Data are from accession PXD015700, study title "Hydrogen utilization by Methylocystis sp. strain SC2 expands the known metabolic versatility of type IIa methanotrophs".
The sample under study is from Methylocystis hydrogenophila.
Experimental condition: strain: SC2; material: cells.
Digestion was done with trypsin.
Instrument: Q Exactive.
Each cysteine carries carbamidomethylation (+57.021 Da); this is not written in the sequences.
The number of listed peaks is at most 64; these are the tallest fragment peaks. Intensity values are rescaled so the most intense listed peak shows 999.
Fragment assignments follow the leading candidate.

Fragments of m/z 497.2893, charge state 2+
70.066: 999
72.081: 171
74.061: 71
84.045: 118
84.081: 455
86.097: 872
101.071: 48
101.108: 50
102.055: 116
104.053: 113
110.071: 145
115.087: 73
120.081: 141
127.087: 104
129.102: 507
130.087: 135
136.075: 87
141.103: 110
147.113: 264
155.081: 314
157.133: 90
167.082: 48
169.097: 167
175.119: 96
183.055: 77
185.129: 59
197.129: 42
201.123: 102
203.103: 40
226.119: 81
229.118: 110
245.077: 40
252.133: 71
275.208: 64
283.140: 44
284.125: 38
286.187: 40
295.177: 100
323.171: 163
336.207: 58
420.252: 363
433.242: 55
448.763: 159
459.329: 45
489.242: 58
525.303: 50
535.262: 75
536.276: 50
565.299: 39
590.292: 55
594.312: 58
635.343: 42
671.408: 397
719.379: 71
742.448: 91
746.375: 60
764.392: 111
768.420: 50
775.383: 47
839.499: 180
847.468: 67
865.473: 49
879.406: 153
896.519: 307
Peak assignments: 70.07 -> P immonium; 84.08 -> K-NH3 immonium; 86.10 -> L/I immonium; 101.11 -> K immonium; 127.09 -> a2; 129.10 -> y1-H2O; 130.09 -> y1-NH3; 141.10 -> int PA-CO; 147.11 -> y1; 155.08 -> b2; 157.13 -> int AL-CO; 169.10 -> int PA; 185.13 -> int AL; 226.12 -> int GPA; 252.13 -> b3; 275.21 -> y2; 284.13 -> int APD; 295.18 -> a4; 323.17 -> b4; 336.21 -> y6++; 420.25 -> y8++; 448.76 -> y9++; 459.33 -> y4; 525.30 -> int PDALK; 565.30 -> int PAPDAL; 671.41 -> y6; 719.38 -> b8; 742.45 -> y7; 839.50 -> y8; 847.47 -> b9; 896.52 -> y9
Peptide: PGPAPDALKK - 0.99
Modified residues: none
Formula: C45H76N12O13
Precursor error: -1.4 ppm
Share of listed intensity explained: 71%
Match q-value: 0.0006
Order taken from the database: P5-D6, A7-L8